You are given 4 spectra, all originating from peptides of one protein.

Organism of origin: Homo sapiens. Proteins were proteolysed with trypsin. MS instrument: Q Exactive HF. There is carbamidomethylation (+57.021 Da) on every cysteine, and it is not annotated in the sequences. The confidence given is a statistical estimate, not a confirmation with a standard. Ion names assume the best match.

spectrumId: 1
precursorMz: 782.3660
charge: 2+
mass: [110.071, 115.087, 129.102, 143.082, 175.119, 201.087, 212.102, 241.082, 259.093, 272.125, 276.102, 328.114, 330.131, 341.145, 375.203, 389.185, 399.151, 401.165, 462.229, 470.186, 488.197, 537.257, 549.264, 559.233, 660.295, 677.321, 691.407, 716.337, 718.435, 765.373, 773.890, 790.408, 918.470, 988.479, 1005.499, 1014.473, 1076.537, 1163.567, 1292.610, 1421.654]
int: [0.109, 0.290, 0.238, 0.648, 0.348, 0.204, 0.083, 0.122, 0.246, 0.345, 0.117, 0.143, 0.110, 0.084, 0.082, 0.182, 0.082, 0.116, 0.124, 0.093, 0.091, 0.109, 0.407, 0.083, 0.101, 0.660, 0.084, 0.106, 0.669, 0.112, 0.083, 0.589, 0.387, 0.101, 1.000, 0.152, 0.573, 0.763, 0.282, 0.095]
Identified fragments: a2 115.087; b2 143.082; y1 175.119; int(AE) 201.087; int(EE-H2O) 241.082; int(EE) 259.093; b3 272.125; int(AEE) 330.131; y3 375.203; b4 401.165; y4 462.229; b5-H2O 470.186; b5 488.197; y5 549.264; b6 559.233; y6-NH3 660.295; y6 677.321; y7 790.408; y8 918.470; y9-NH3 988.479; y9 1005.499; y10 1076.537; y11 1163.567; y12 1292.610; y13 1421.654
Peptide: AAEESASQIQSSAQ(deam)R - 95%

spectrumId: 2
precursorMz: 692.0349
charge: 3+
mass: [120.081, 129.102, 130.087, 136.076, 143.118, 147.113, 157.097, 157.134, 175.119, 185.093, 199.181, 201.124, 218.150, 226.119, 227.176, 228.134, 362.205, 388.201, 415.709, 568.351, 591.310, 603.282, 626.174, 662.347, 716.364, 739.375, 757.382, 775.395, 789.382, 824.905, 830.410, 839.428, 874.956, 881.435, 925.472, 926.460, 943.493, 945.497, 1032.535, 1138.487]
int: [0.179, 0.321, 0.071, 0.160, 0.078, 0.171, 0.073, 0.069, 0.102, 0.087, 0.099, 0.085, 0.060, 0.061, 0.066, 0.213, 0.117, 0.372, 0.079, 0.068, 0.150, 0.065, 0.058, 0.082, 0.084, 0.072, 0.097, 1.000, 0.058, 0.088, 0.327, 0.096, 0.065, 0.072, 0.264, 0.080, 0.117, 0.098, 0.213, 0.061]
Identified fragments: y1-H2O 129.102; y1-NH3 130.087; y1 147.113; int(P(ox)A-CO) 157.097; int(P(ox)A) 185.093; b2 228.134; y3 362.205; y7(2+) 388.201; b5 568.351; y5 591.310; y6 662.347; y7-H2O 757.382; y7 775.395; b7 830.410; b8-NH3 926.460; b8 943.493; y9 945.497; y10 1032.535
Peptide: VQLNLM(ox)DLVSGIP(ox)ATQSQK - 90%

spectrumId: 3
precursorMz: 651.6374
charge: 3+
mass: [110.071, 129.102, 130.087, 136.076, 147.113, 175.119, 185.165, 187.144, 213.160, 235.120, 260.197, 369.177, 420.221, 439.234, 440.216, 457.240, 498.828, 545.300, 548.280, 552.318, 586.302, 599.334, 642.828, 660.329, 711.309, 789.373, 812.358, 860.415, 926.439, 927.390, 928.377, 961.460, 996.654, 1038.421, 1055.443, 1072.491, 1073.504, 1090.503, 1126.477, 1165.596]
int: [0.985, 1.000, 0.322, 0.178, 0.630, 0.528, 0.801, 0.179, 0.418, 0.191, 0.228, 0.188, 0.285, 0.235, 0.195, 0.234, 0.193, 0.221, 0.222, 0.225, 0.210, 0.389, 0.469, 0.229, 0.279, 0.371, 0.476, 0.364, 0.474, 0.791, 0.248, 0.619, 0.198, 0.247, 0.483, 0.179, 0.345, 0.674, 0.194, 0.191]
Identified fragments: y1 175.119; b4-NH3 369.177; y4 420.221; b5-H2O 439.234; b5-NH3 440.216; b5 457.240; y5 548.280; b6-H2O 552.318; y6 711.309; y7 812.358; y8 927.390; y9-NH3 1038.421; y9 1055.443; y10 1126.477
Peptide: QGTVALQEAQDTM(diox)QGTSR - 90%

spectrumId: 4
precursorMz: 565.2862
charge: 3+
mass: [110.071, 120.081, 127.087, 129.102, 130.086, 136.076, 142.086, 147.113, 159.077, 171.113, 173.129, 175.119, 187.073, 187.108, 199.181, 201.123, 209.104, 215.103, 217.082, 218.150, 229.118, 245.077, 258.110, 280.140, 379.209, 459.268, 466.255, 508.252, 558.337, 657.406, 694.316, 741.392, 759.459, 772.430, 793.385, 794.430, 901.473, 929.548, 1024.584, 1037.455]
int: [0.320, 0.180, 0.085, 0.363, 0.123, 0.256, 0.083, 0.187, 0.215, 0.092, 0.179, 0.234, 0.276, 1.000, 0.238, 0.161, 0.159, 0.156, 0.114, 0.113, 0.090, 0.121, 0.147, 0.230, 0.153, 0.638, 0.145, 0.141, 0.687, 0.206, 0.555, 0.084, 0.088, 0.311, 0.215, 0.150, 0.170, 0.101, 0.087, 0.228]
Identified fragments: imm. H 110.071; int(EG-CO) 159.077; int(AV) 171.113; y1 175.119; int(EG) 187.073; int(DV-CO) 187.108; int(VE-CO) 201.123; b2 209.104; int(DV) 215.103; int(ED-CO) 217.082; int(VE) 229.118; int(ED) 245.077; b3 280.140; b4 379.209; y4 459.268; b5 508.252; y5 558.337; y6 657.406; b7 694.316; y7 772.430; b8 793.385; y8 901.473; b10 1037.455
Peptide: AHAVEGQ(deam)VEDVVGNLR - 98%

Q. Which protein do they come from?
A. Laminin subunit beta-3 (LAMB3, Q13751).

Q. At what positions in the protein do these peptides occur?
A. VQLNLMDLVSGIPATQSQK (189-207), AAEESASQIQSSAQR (855-869), AHAVEGQVEDVVGNLR (973-988), QGTVALQEAQDTMQGTSR (989-1006).

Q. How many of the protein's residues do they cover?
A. 6% coverage, from 68 of 1172 residues.